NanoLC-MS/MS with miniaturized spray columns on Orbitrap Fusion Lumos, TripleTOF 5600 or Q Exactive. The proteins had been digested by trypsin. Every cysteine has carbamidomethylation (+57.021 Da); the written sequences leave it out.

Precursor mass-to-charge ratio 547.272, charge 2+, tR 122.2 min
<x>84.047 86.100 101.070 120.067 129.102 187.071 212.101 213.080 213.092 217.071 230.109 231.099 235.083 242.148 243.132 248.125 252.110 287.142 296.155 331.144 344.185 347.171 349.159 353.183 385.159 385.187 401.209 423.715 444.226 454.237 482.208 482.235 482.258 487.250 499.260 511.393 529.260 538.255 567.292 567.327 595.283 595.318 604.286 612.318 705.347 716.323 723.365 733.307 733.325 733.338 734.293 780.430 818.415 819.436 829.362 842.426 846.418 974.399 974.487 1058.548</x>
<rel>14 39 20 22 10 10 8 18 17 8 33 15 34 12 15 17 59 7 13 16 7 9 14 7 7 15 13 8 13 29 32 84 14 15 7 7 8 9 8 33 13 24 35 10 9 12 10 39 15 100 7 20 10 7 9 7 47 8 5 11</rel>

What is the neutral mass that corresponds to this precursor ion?
1092.529 Da, where the mass equals 2 times (m/z − 1.00728).

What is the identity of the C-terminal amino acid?
Threonine, i.e. T.

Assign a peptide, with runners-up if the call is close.
NHPPTGELQT - high

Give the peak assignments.
120.067 is y1; 248.125 is y2; 842.426 is y8; 252.110 is b2; 349.159 is b3; 604.286 is b6; 733.325 is b7; 846.418 is b8; 423.715 is b8++; 974.487 is b9; 230.109 is y2-H2O; 231.099 is y2-NH3; 344.185 is y3-NH3; 235.083 is b2-NH3; 331.144 is b3-H2O; 529.260 is b5-H2O; 716.323 is b7-NH3; 829.362 is b8-NH3; 818.415 is a8; 538.255 is prec-H2O++; 353.183 is internal PPTG; 401.209 is internal TGEL; 595.318 is internal PPTGEL; 84.047 is Imm-E-H2O; 101.070 is Imm-Q